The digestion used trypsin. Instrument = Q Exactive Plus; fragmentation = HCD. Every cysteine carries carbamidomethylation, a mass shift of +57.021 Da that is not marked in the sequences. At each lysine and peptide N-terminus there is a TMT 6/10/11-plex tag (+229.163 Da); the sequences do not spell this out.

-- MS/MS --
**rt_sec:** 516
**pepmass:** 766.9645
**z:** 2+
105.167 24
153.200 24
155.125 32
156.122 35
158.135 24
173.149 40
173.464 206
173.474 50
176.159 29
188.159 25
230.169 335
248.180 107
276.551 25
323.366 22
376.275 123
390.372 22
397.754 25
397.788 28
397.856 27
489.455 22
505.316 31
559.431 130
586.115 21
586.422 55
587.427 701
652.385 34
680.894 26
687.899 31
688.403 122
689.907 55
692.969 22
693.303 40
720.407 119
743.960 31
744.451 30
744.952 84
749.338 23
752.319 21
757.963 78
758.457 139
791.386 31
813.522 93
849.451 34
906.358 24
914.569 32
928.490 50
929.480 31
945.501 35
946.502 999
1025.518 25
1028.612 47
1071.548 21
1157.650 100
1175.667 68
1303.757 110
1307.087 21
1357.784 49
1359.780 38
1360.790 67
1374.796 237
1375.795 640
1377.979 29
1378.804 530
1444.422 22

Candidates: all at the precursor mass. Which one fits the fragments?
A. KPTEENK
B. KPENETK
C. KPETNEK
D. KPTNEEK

(C)
Matched ions (b and y): 6 for A, 7 for B, 10 for C and 7 for D.

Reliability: 99%
Ions assigned:
230.169	tag ion
376.275	y1
505.316	y2
559.431	a1
587.427	b1
720.407	y4
757.963	p-H2O++
758.457	p-NH3++
813.522	b3
849.451	y5
914.569	b4
928.490	y6-H2O
929.480	y6-NH3
946.502	y6
1028.612	b5
1157.650	b6